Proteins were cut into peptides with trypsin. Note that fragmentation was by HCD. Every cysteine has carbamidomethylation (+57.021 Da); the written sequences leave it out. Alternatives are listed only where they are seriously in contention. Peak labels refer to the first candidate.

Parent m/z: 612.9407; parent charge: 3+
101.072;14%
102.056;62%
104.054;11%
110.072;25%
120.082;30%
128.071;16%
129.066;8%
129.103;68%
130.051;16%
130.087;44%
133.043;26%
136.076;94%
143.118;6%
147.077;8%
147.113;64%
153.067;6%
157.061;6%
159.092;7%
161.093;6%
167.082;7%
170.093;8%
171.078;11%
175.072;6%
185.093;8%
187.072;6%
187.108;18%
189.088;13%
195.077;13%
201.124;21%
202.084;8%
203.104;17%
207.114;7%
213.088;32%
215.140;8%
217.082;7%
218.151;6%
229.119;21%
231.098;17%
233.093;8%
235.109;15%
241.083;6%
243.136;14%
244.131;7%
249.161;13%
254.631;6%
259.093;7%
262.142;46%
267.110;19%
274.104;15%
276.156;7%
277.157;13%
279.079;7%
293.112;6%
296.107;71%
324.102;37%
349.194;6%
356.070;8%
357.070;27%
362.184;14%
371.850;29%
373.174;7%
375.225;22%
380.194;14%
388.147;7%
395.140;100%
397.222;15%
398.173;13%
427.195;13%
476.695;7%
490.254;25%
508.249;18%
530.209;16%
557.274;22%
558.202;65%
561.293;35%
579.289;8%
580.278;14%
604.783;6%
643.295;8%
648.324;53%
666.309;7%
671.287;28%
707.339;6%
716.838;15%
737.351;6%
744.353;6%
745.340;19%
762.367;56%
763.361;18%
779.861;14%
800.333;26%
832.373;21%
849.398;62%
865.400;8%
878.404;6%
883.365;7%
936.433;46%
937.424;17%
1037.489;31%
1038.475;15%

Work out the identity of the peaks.
147.113 y_1 +K | 262.142 y_2 +D | 375.225 y_3 +I | 490.254 y_4 +D | 561.293 y_5 +A | 648.324 y_6 +S | 762.367 y_7 +N | 849.398 y_8 +S | 936.433 y_9 +S | 1037.489 y_10 +T | 324.102 b_2 +CY | 395.140 b_3 +A | 558.202 b_4 +Y | 671.287 b_5 +I | 800.333 b_6 +E | 129.103 y_1-H2O | 130.087 y_1-NH3 | 244.131 y_2-H2O | 744.353 y_7-H2O | 745.340 y_7-NH3 | 373.174 y_7-NH3^2 | 832.373 y_8-NH3 | 883.365 b_7-H2O | 133.043 a_1 | 296.107 a_2 | 530.209 a_4 | 643.295 a_5 | 147.077 int SS-CO | 157.061 int SS-H2O | 161.093 int TS-CO | 171.078 int TS-H2O | 175.072 int SS | 187.072 int AD | 189.088 int TS | 201.124 int DI-CO | 202.084 int SN | 203.104 int ET-CO | 207.114 int YA-CO | 213.088 int ET-H2O | 215.140 int IE-CO | 229.119 int DI | 231.098 int ET | 235.109 int YA | 243.136 int IE | 249.161 int YI-CO | 274.104 int SAD | 277.157 int YI | 388.147 int NSAD | 398.173 int YAY | 102.056 immonium E | 136.076 immonium Y

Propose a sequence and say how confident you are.
CYAYIETSSNSADIDK 0.99

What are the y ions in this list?
y1, y2, y3, y4, y5, y6, y7, y8, y9 and y10.

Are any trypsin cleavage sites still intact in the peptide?
Count: 0.